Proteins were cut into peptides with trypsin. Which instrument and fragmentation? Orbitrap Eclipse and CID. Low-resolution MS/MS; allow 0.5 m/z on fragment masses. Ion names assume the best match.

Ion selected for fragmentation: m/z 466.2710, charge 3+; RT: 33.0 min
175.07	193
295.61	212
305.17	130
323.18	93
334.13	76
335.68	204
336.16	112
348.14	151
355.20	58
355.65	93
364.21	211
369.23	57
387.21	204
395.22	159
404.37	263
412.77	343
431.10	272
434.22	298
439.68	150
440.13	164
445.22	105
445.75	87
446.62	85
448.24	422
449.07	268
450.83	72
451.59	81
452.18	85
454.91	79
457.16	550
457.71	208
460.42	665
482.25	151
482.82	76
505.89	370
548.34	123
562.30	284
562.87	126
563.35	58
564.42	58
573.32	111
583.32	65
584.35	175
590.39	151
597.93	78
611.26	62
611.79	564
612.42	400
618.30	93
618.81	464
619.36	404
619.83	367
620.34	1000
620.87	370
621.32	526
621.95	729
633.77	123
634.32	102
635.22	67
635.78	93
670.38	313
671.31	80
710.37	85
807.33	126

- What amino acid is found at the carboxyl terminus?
  Arginine, i.e. R.

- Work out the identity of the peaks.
  175.07 -> y1 +R, 387.21 -> y3 +LV, 573.32 -> y5 +GE, 670.38 -> y6 +P, 335.68 -> y6^2, 807.33 -> y7 +H, 482.25 -> y8^2 +R, 434.22 -> b1 +[+304.2071]-E, 590.39 -> b2 +R, 295.61 -> b2^2, 364.21 -> b3^2 +H, 412.77 -> b4^2 +P, 505.89 -> b6^2 +GE, 611.79 -> b8^2 +LV, 369.23 -> y3-18, 710.37 -> b3-17, 562.30 -> b7^2 or a2, 460.42 -> precursor-18^3, 671.31 -> y6 13C

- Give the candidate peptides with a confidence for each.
  [+304.2071]-ERHPGELVR
Confidence: 0.99

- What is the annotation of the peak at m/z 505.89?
  Identity of m/z 505.89: b6^2 - the first 6 residues (ERHPGE), charge 2+.

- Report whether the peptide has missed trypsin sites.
  1, namely after R2.

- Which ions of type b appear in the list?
  b1, b2, b3, b4, b6 and b8.

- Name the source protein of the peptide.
  N-formylglutamate deformylase (KY5_3792c, A0A291QAI3), residues 295 to 303; the same sequence is also encoded elsewhere (other genes: 1).